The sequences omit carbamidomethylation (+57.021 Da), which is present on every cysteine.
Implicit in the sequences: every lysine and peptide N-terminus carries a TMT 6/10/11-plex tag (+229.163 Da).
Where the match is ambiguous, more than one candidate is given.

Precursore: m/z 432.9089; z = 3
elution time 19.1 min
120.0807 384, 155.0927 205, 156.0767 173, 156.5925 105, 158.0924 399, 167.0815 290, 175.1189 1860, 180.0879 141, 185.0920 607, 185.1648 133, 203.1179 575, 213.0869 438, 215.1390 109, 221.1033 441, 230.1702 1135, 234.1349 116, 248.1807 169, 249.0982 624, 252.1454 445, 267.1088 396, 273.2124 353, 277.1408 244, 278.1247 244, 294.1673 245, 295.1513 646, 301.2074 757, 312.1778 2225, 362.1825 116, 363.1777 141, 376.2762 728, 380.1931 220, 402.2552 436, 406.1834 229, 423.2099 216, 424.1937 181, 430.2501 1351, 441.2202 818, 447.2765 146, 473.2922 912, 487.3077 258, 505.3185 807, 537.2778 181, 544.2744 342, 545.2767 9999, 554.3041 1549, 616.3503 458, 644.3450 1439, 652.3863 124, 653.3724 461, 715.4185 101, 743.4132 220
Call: AEDVVLEHR
Estimated confidence: 99%
PTMs: only the fixed ones; Elemental formula: C53[13C]4H94N15[15N]O18; Calculated mass: 1295.7037 Da; Matched intensity: 76%; Backbone bonds with an ion: 8 of 8; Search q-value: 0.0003; Protein: Chitinase domain-containing protein 1 (Chid1, A0JPQ9); Residues: 57-65; Precursor neutral mass: 1295.705 Da; Order not fixed by the main ion series: none
Peak identities: b3 545.2767, y2 312.1778, y1 175.1189, y4 554.3041, b4 644.3450, b2 430.2501, tag ion 230.1702, y3 441.2202, b1 301.2074, y2-NH3 295.1513, int EH-H2O 249.0982, y5 653.3724, a4 616.3503, a2 402.2552, y1-NH3 158.0924, int EH 267.1088, a1 273.2124, y2-H2O 294.1673, b5 743.4132, int LEH 380.1931, y3-H2O 423.2099, y4-NH3 537.2778, y3-NH3 424.1937, int LEH-H2O 362.1825, y2(2+) 156.5925, a5 715.4185

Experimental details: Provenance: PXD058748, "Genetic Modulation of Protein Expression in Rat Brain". Sample: Rattus norvegicus. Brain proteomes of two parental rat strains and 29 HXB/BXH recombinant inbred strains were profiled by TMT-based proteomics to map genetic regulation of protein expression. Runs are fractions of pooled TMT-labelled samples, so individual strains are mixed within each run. Sample conditions: material: whole brain. The digesting enzyme was trypsin. Acquisition: HCD on Orbitrap Fusion.